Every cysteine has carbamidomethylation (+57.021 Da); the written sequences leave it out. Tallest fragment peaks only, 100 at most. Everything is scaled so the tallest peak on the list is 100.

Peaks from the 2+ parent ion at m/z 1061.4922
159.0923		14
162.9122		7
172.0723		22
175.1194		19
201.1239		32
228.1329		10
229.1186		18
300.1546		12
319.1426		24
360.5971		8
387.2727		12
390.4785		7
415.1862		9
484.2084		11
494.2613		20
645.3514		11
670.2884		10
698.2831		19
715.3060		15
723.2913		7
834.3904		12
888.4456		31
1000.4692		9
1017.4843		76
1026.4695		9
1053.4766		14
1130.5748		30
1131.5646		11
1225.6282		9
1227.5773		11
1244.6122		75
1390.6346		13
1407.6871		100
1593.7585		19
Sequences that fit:
1. DLADNWYNIENEEEVLR - 0.99
PTMs: none
Molecular formula: C92H136N24O34
Calculated monoisotopic mass: 2120.9651 Da
Precursor mass error: +2.2 ppm
Backbone bonds with an ion: 12 of 16
Neutral mass: 2120.970 Da
Stretches of unproven order: D1-L2, N11-E12, V15-L16
Annotation: y1+ 175.1194, y3+ 387.2727, y5+ 645.3514, y7+ 888.4456, y8+ 1017.4843, y9+ 1130.5748, y10+ 1244.6122, y11+ 1407.6871, y12+ 1593.7585, b2+ 229.1186, b3+ 300.1546, b4+ 415.1862, b6+ 715.3060, y8-NH3+ 1000.4692, y10-NH3+ 1227.5773, y11-NH3+ 1390.6346, b6-NH3+ 698.2831, a2+ 201.1239, int NI 228.1329, imm W 159.0923

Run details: Sample conditions: organism: Plasmodium falciparum; strain: NF54; extract: streptavidin pull-down of biotinylated proteins; method: nanoLC-MS/MS Orbitrap Exploris 480 DDA positive mode. Proteolysis: trypsin. Ions fragmented via HCD.